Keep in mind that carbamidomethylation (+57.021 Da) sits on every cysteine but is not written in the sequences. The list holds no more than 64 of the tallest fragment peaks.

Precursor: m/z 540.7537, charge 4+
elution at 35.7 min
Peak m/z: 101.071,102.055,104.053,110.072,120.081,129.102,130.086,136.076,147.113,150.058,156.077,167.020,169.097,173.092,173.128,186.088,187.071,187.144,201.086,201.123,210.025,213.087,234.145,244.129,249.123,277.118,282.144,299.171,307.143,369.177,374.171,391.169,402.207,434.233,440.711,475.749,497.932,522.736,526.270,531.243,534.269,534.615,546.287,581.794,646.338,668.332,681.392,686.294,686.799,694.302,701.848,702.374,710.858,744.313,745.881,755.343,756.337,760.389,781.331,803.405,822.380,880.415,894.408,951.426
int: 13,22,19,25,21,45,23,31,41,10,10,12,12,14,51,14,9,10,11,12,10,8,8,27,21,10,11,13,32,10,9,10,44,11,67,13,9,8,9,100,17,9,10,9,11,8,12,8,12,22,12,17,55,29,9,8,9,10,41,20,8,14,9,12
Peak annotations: 129.102 y1-H2O, 147.113 y1, 136.076 immonium Y, 244.129 y2-H2O, 110.072 immonium H, 130.086 y1-NH3, 102.055 immonium E, 374.171 y6(2+), 581.794 b10(2+), 755.343 b7-NH3
Sequences that fit:
1. LCDKPASPRHYSPVECDK as its M+1 isotope, 0.30

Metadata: The material is from Homo sapiens. Experimental condition: material: brain; extract: sarkosyl-insoluble fraction; method: label-free LC-MS/MS, Q Exactive Plus. Digest: trypsin. Spectra were acquired by HCD fragmentation.